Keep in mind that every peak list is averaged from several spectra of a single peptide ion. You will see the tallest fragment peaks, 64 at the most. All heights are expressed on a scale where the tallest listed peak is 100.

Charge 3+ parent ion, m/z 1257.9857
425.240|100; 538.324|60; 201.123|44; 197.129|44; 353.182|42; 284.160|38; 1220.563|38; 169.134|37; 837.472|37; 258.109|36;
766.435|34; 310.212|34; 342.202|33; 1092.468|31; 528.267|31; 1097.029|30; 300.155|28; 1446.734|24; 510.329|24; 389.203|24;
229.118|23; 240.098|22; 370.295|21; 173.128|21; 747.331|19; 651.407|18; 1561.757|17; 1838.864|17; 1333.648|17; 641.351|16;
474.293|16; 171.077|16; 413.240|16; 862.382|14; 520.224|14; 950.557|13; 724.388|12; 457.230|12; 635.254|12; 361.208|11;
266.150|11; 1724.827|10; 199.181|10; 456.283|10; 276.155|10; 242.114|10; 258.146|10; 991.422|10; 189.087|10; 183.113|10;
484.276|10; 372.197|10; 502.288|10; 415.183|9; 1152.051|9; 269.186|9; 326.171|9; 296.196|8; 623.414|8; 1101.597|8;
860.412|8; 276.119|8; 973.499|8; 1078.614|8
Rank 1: ISTSLPVLDLIDAIQPGSINYDLLKTENLDDEEK [90%]
Modified residues: none; Elemental formula: C166H271N39O60; Share of listed intensity explained: 61%; Bonds covered: 16 of 33; Source protein: Plastin-2 (Lcp1, Q61233); Location: 546-579; Residues the ladder does not order: I1-S2, T3-S4, P6-Q15, P16-I19, N28-L29, D31-E32, E33-K34
Ions assigned: 425.240 is int. PVLD, 538.324 is int. PVLDL, 201.123 is b2, 284.160 is b3-H2O, 1220.563 is y10, 258.109 is int. STS-H2O, 310.212 is int. LPV, 342.202 is int. LDL, 1092.468 is y9, 1097.029 is y19 2+, 300.155 is int. IDA, 1446.734 is y12, 389.203 is b4, 173.128 is a2, 651.407 is int. PVLDLI, 1561.757 is y13, 1838.864 is y15, 1333.648 is y11, 474.293 is a5, 413.240 is int. LIDA, 862.382 is y7, 520.224 is y4, 457.230 is int. DLID, 635.254 is y5, 361.208 is a4, 1724.827 is y14, 276.155 is y2, 242.114 is int. PGS, 258.146 is y2-H2O, 991.422 is y8, 183.113 is b2-H2O, 484.276 is b5-H2O, 502.288 is b5, 1152.051 is y20-H2O 2+, 276.119 is int. STS

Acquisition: The material is from Mus musculus. Peptides were fragmented with HCD.